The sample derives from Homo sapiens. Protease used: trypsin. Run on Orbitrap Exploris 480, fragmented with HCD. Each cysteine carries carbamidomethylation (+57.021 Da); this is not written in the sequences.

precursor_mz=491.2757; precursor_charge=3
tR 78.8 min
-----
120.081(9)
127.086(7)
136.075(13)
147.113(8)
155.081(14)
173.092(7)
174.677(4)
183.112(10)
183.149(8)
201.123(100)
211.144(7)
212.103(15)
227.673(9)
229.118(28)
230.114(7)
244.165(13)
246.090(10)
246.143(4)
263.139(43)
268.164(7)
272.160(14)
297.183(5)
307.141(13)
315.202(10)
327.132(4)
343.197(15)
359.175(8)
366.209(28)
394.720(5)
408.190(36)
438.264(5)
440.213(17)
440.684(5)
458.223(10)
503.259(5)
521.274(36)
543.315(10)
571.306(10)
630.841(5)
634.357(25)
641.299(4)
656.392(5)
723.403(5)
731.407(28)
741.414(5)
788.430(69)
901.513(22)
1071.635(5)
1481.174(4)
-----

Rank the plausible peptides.
DIATGLIGPLITCK
How sure: firm
Runners-up: nothing close

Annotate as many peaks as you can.
127.09 [internal-GP-CO] | 147.11 [y1] | 155.08 [internal-GP] | 173.09 [internal-AT] | 183.15 [internal-PL-CO] | 201.12 [a2] | 211.14 [internal-PL] | 212.10 [internal-ATG-H2O] | 229.12 [b2] | 230.11 [internal-ATG] | 268.16 [internal-IGP] | 272.16 [a3] | 307.14 [y2] | 343.20 [internal-IATG] | 366.21 [y6++] | 394.72 [y7++] | 408.19 [y3] | 440.21 [b5-H2O] | 458.22 [b5] | 503.26 [y4-H2O] | 521.27 [y4] | 543.32 [a6] | 571.31 [b6] | 634.36 [y5] | 723.40 [b8-H2O] | 731.41 [y6] | 741.41 [b8] | 788.43 [y7] | 901.51 [y8]